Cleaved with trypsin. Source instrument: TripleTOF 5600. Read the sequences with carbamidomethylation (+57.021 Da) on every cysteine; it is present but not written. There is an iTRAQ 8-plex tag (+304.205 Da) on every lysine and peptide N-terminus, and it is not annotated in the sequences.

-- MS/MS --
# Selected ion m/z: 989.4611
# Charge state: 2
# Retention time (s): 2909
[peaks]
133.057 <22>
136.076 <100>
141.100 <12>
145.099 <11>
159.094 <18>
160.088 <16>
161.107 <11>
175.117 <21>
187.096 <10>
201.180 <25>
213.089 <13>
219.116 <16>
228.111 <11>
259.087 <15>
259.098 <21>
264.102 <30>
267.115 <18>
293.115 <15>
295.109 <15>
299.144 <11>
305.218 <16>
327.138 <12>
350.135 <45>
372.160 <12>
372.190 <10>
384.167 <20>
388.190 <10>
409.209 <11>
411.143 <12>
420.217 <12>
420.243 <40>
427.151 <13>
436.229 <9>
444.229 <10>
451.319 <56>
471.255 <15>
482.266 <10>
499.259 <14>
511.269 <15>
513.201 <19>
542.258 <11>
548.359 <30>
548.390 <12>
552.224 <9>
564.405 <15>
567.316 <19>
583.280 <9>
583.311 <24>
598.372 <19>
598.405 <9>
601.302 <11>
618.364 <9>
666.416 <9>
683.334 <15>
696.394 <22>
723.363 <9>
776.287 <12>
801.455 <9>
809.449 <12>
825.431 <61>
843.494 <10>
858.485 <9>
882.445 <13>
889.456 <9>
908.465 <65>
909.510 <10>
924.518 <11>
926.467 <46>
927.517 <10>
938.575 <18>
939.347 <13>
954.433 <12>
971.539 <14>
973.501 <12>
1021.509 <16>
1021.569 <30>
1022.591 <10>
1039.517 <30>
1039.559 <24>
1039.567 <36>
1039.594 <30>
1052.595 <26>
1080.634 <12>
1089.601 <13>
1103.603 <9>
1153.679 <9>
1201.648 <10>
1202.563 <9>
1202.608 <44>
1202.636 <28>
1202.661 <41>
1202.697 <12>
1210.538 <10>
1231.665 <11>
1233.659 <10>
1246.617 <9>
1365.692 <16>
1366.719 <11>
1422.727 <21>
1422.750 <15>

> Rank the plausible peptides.
DYLETLYYGEYMN (confidence 99%)

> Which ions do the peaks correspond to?
immonium Y 136.076
y2 264.102
internal-YGE 350.135
b1 420.243
internal-YYGE 513.201
b2 583.311
b3 696.394
y6 776.287
b4 825.431
b5-H2O 908.465
b5 926.467
y7 939.347
b6-H2O 1021.569
b6 1039.559
b7 1202.636
b8 1365.692
b9 1422.727